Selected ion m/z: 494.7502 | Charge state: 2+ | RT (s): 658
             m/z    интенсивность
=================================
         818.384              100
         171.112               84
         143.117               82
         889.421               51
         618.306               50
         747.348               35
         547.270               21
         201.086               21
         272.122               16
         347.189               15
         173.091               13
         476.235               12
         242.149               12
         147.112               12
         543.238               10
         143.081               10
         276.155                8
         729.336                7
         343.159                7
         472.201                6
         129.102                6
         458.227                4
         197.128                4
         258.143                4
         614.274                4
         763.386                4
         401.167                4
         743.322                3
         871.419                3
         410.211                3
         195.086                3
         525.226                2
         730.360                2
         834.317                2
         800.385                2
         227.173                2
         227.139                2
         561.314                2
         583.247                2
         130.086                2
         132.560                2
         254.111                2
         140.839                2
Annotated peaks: 818.38 -> y8, 171.11 -> b2, 143.12 -> a2, 889.42 -> y9, 618.31 -> y6, 747.35 -> y7, 547.27 -> y5, 201.09 -> int. AE, 272.12 -> int. AAE, 347.19 -> y3, 173.09 -> int. AE-CO, 476.24 -> y4, 242.15 -> b3, 147.11 -> y1, 143.08 -> int. AA, 276.16 -> y2, 729.34 -> y7-H2O, 343.16 -> int. AAEA, 129.10 -> y1-H2O, 458.23 -> y4-H2O, 258.14 -> y2-H2O, 401.17 -> int. EAAE, 871.42 -> y9-H2O, 130.09 -> y1-NH3, 254.11 -> int. AAE-H2O
What it could be:
1. VAAEAAEAEK, probability 99%
Modified residues: none
Chemical formula: C41H69N11O17
Calculated mass: 987.4873 Da
Share of listed intensity explained: 91%
Backbone bonds with an ion: 9 of 9
Species: Caenorhabditis elegans
Precursor neutral mass: 987.486 Da
Residues whose order the peaks leave open: none

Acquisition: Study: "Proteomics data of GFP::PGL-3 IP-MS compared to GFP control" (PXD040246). Sample organism: Caenorhabditis elegans. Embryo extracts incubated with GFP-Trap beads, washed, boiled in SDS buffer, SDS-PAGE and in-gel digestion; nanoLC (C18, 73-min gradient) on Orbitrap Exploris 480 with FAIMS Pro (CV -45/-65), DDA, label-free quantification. Conditions of this sample: material: embryos; treatment: heat stress (26 °C); extract: GFP-Trap immunoprecipitation. Cleavage enzyme: trypsin. Fragmentation by HCD; spectra measured on Orbitrap Exploris 480.